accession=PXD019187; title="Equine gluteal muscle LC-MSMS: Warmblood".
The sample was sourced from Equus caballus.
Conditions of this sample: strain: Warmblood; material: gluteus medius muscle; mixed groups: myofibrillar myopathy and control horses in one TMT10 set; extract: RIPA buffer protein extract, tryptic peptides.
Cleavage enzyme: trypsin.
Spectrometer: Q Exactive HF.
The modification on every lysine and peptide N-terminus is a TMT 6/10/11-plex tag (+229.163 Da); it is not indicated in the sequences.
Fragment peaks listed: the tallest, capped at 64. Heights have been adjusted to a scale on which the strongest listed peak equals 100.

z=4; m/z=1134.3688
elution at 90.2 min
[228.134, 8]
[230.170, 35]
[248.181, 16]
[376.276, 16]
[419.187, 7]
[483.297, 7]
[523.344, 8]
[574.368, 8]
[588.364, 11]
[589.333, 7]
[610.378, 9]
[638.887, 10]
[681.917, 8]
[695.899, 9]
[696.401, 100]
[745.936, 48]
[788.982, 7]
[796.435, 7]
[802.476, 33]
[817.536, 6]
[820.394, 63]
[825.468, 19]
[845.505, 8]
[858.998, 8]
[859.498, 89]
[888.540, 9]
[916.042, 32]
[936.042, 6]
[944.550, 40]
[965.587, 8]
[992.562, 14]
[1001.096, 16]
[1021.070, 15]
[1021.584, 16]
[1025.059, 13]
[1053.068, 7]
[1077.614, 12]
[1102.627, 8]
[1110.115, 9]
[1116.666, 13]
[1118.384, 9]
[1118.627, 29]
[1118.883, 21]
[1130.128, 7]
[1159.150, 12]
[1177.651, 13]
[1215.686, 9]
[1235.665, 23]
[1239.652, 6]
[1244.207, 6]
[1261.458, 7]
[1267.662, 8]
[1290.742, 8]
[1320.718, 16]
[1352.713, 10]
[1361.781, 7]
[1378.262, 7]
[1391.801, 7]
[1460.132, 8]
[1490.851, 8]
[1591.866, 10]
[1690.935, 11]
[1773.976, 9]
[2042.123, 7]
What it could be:
#1 GYTGKPITDVINIGIGGSDLGPLM(ox)VTEALKPYSSGGPR: confident, 98%
Modifications: oxidation on M24
Error: -6.6 ppm
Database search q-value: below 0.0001
Source protein: Glucose-6-phosphate isomerase (GPI, A0A9L0SXU9)
Residues: 231-268
Taxon: Equus caballus
Neutral mass: 4533.446 Da
Order taken from the database: G1-K5, P6-I7, G16-D19, P22-M24, T26-E27, P31-R38
What each peak is: int IN = 228.134, cleaved tag = 230.170, b5(2+) = 483.297, b7(2+) = 588.364, y9(2+) = 589.333, b8(2+) = 638.887, b9(2+) = 696.401, b10(2+) = 745.936, y13(2+) = 796.435, b11(2+) = 802.476, y8 = 820.394, b12(2+) = 859.498, b13(2+) = 916.042, b14-17(2+) = 936.042, b14(2+) = 944.550, b5 = 965.587, b15(2+) = 1001.096, y18-64(2+) = 1021.070, y18-64(2+)+i = 1021.584, y18(2+) = 1053.068, parent-64(4+) = 1118.384, parent-64(4+)+i = 1118.627, parent-64(4+)+2i = 1118.883, parent-17(4+) = 1130.128, b19(2+) = 1159.150, y9 = 1177.651, b20(2+) = 1215.686, y23-64(2+) = 1235.665, b21(2+) = 1244.207, y23(2+) = 1267.662, y10 = 1290.742, y25-64(2+) = 1320.718, y25(2+) = 1352.713, y11 = 1361.781, b9 = 1391.801, b10 = 1490.851, y13 = 1591.866, y14 = 1690.935, y15-64 = 1773.976